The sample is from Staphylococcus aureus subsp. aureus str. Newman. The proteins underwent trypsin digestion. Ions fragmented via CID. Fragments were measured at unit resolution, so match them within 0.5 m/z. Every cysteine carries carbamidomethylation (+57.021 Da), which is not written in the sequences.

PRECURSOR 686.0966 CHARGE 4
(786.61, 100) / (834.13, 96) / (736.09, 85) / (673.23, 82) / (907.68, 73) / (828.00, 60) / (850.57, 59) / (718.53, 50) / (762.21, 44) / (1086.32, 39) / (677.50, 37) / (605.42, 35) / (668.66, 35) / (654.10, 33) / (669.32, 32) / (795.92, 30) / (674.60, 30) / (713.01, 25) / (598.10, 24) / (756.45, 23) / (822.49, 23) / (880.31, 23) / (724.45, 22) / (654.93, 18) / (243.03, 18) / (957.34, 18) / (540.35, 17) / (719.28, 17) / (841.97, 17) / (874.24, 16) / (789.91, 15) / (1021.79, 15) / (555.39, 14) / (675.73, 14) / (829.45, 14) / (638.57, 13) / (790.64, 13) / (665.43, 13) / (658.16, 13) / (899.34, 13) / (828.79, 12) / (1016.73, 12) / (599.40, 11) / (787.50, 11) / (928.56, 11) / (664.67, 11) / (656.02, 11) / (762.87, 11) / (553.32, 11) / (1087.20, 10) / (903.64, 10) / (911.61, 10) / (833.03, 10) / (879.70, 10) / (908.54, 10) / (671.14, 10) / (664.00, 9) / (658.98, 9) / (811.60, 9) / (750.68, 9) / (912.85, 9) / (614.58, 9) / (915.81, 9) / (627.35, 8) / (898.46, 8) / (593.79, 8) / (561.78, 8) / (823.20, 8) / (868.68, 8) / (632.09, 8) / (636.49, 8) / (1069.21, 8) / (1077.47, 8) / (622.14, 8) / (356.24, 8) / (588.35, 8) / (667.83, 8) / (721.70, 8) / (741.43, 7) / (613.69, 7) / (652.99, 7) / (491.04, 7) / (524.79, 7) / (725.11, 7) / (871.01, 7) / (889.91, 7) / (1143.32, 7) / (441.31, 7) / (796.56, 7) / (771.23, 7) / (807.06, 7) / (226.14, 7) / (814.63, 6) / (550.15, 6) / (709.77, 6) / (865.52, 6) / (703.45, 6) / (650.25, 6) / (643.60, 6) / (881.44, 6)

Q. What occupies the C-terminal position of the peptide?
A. R, arginine.

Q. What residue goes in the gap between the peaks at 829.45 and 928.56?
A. Peak-to-peak difference 99.11; matches valine (V), residue mass 99.07.

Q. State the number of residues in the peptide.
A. Its length is 23 residues.

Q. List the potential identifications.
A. NQNTIEEVNQTYIDAHNIDVVRR
Match probability: 0.99

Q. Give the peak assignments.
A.
- 786.61: y13++
- 834.13: y21+++
- 736.09: y12++
- 907.68: y15++
- 850.57: y14++
- 762.21: y19+++
- 1086.32: y18++
- 605.42: y15+++
- 654.10: y11++
- 795.92: y20+++
- 243.03: b2
- 957.34: y16++
- 540.35: y9++
- 1021.79: y17++
- 829.45: b7
- 638.57: y16+++
- 928.56: b8
- 553.32: b5-H2O
- 627.35: y5-NH3 or b11-H2O++
- 636.49: b11++
- 524.79: y13+++
- 226.14: b2-NH3

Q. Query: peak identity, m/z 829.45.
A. m/z 829.45 is identified as b7, representing the first 7 residues (NQNTIEE), charge 1+.

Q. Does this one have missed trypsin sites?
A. 1, after R22.

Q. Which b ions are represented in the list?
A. b2, b7, b8 and b11.